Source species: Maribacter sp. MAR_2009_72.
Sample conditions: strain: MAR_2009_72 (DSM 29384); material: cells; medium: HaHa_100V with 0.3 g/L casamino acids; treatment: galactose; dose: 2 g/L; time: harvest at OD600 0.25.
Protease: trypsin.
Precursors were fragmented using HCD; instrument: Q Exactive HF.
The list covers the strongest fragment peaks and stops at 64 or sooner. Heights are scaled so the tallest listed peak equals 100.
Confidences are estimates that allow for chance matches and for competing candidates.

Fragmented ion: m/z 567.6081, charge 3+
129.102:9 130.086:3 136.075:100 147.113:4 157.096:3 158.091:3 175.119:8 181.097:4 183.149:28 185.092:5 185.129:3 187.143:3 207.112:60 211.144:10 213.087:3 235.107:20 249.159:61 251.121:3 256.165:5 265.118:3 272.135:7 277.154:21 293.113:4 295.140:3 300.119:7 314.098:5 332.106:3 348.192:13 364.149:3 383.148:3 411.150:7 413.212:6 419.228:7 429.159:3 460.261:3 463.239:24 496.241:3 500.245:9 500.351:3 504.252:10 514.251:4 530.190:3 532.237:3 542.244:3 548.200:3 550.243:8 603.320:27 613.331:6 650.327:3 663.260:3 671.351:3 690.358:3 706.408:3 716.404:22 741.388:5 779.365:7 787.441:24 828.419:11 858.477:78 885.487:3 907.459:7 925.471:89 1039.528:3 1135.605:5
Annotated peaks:
* 147.113 = y1 +K
* 413.212 = y3 +HE
* 207.112 = y3²⁺
* 500.245 = y4 +S
* 613.331 = y5 +I
* 741.388 = y6 +Q
* 828.419 = y7 +S
* 925.471 = y8 +P
* 463.239 = y8²⁺
* 1135.605 = y10 +PI
* 235.107 = b2 +AY
* 364.149 = b3 +E
* 663.260 = b6 +SDP
* 129.102 = y1-H2O
* 130.086 = y1-NH3
* 907.459 = y8-H2O
* 548.200 = b5-H2O
* 157.096 = internal PS-CO
* 183.149 = internal PI-CO
* 185.092 = internal PS
* 211.144 = internal PI
* 213.087 = internal DP
* 265.118 = internal YE-CO
* 293.113 = internal YE
* 300.119 = internal SDP
* 314.098 = internal ESD-H2O
* 332.106 = internal ESD
* 429.159 = internal ESDP
* 650.327 = internal PSQISH
* 136.075 = Imm-Y
Hits:
1) AYESDPIPSQISHEK - almost certain
PTMs: none; Mass error: -1.7 ppm; Intensity explained: 55%; Bond coverage: 11 of 14; Observed mass: 1699.802 Da; Residues the ladder does not order: A1-Y2, S4-D5, H13-E14
Probable co-eluting peptide: YIAAIVNNTR (2+, m/z 567.82): y1 175.119, b2 277.154, b3 348.192, b4 419.228, y4 504.252, y5 603.320, y6 716.404, y7 787.441, y8 858.477